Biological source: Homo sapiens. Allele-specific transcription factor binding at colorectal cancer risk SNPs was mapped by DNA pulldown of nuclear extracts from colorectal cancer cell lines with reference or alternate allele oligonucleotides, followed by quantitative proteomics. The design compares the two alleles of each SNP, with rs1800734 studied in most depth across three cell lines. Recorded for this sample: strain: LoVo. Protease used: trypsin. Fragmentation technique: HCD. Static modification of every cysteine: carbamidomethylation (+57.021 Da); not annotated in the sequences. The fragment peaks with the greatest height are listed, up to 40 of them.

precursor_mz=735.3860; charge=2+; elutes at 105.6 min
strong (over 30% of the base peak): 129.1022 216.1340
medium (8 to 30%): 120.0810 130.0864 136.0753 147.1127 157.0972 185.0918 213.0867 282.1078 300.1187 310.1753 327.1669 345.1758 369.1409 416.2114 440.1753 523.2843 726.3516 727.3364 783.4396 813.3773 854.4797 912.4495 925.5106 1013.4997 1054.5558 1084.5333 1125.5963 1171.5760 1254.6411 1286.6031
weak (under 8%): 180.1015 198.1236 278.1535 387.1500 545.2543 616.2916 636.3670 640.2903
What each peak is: 147.11 = y1 | 310.18 = y2 | 523.28 = y4 | 636.37 = y5 | 783.44 = y6 | 854.48 = y7 | 925.51 = y8 | 1054.56 = y9 | 1125.60 = y10 | 1254.64 = y11 | 216.13 = b2 | 345.18 = b3 | 416.21 = b4 | 545.25 = b5 | 616.29 = b6 | 129.10 = y1-H2O | 130.09 = y1-NH3 | 198.12 = b2-H2O | 327.17 = b3-H2O | 120.08 = imm(F) | 136.08 = imm(Y)
Best match: SKEAEAAFLNVYK, almost certain
Modifications: none
Chemical formula: C67H104N16O21
Theoretical neutral mass: 1468.7562 Da
Backbone bonds with an ion: 10 of 12